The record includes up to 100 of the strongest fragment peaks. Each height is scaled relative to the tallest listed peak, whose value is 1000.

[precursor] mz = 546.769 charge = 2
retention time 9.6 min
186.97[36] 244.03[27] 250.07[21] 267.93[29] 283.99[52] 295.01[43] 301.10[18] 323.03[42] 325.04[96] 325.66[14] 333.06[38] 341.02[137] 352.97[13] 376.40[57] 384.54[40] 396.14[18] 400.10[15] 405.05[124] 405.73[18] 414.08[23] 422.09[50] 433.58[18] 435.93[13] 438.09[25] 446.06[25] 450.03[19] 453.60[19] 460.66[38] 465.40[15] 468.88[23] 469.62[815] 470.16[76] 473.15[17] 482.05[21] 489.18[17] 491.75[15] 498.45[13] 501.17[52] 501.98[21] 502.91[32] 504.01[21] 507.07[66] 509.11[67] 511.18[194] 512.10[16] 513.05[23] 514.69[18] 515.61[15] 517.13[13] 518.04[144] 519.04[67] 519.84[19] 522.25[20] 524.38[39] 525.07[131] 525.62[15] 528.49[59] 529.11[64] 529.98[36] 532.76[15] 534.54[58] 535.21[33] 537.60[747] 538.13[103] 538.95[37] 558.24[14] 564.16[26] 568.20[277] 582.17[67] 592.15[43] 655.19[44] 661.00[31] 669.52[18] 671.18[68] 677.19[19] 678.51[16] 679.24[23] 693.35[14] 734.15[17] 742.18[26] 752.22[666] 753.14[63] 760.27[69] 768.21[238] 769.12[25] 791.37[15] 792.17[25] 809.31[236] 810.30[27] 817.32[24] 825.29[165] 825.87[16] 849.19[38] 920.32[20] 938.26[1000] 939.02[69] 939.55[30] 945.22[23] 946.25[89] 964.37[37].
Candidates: unassigned
Measured neutral mass: 1091.523 Da

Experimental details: Organism(s): Homo sapiens. Sample conditions: material: blood serum; extract: monomeric IgA1 fraction. Digest: trypsin. The experiment used LTQ Orbitrap Velos as its mass spectrometer. Fragment m/z values are accurate only to about 0.5.